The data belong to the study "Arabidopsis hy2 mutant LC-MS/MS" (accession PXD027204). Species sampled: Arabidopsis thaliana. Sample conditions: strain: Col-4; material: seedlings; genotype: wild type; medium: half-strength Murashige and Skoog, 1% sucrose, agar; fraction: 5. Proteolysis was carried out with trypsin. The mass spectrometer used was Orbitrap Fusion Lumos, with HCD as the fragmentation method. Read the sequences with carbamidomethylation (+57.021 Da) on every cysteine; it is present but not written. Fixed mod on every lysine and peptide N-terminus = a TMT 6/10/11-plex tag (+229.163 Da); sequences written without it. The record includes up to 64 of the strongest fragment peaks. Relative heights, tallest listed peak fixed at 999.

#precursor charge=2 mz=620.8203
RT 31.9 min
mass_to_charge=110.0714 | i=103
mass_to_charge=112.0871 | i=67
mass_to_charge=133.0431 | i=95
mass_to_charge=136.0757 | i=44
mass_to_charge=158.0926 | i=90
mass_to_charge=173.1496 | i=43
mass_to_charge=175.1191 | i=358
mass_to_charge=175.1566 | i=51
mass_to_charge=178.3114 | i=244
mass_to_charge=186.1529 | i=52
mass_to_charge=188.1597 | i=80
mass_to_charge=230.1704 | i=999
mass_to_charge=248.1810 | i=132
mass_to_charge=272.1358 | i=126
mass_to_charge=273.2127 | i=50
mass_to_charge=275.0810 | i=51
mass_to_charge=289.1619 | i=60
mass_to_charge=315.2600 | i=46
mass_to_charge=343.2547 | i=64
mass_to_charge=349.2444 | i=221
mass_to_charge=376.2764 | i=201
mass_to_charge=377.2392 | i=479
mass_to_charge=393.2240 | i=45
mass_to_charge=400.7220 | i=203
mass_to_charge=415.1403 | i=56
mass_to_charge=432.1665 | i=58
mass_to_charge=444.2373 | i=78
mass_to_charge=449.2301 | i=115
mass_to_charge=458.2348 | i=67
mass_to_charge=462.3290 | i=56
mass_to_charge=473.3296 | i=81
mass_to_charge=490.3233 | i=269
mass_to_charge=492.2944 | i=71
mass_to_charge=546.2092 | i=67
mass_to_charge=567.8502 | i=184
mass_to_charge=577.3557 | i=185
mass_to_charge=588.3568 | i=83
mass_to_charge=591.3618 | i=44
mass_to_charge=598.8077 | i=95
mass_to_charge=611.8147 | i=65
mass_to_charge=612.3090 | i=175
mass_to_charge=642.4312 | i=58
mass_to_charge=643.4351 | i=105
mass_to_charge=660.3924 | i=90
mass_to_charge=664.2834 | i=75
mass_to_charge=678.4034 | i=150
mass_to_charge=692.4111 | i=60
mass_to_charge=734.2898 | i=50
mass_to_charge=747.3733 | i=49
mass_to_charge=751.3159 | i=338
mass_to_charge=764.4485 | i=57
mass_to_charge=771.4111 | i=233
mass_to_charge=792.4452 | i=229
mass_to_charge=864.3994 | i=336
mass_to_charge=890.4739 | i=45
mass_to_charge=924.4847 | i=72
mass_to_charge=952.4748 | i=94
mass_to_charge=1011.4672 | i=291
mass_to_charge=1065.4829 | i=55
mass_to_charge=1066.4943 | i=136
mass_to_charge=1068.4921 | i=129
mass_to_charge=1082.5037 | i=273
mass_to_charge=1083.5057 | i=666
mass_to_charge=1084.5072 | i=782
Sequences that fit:
1. FISTNCNR - very strong
Modifications: only the fixed ones; Chemical formula: C49[13C]4H86N15[15N]O16S; Monoisotopic mass: 1239.6233 Da; Mass error: +2.2 ppm
Fragment ions: cleaved tag 230.1704 | b1 377.2392 | y1 175.1191 | y6 751.3159 | y7 864.3994 | b2 490.3233 | b5 792.4452 | a1 349.2444 | b3 577.3557 | p-17^2 612.3090 | b4 678.4034 | y2-17 272.1358 | imm(C(cam)) 133.0431 | b6 952.4748 | y1-17 158.0926 | b4-18 660.3924 | y5 664.2834 | a6 924.4847 | y4-17 546.2092 | imm(R-17) 112.0871 | p-18^2 611.8147 | y2 289.1619 | y3-17 432.1665 | a5 764.4485 | a2 462.3290 | y6-17 734.2898